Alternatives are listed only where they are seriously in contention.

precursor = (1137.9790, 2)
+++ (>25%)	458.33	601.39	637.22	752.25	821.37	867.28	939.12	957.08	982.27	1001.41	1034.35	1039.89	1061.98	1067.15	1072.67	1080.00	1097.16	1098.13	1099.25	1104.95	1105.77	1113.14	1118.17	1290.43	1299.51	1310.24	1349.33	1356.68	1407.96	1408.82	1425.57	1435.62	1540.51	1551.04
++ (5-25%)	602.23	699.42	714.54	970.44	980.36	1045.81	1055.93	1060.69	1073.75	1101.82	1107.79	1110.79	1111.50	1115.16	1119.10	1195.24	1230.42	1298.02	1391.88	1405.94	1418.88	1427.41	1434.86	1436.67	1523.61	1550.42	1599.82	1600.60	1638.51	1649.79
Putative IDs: {"[TMT6plex]-VEMYS[Phospho]GSDDDDDFNK[TMT6plex]": "90%", "[TMT6plex]-VEMYSGS[Phospho]DDDDDFNK[TMT6plex]": "5%"}
PTMs: a TMT 6/10/11-plex tag on the N-terminus, phosphorylation on S5 and a TMT 6/10/11-plex tag on K15
Formula: C87[13C]8H142N19[15N]2O39PS
Precursor error: -0.3 ppm
Explained intensity: 28%
Bonds covered: 7 of 14
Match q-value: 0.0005
Source protein: Eukaryotic translation initiation factor 5B (EIF5B, O60841)
Protein positions: 131-145
Species: Homo sapiens
Residues the ladder does not order: V1-E2, M3-S5, S7-D8, F13-K15
Peak annotations, assuming the first:
- 458.33: b2+
- 637.22: y3+
- 752.25: y4+ or b4+
- 821.37: b5-H3PO4+
- 867.28: y5+
- 982.27: y6+
- 1097.16: y7+
- 1098.13: y7+ 13C
- 1195.24: b9-H3PO4+ or y8-NH3+
- 1299.51: y9+
- 1310.24: b10-H3PO4+
- 1356.68: y10+
- 1425.57: y11-H3PO4+ or b11-H3PO4+
- 1523.61: y11+ or b11+
- 1540.51: b12-H3PO4+
- 1638.51: b12+

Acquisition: Origin (species): Homo sapiens. Recorded for this sample: strain: HEK293T; material: cells; extract: phosphopeptide enrichment (Fe-NTA); fraction: 2. The proteins had been digested by trypsin. MS instrument: Orbitrap Fusion Lumos | fragmentation: CID. Fragment tolerance: 0.5 m/z.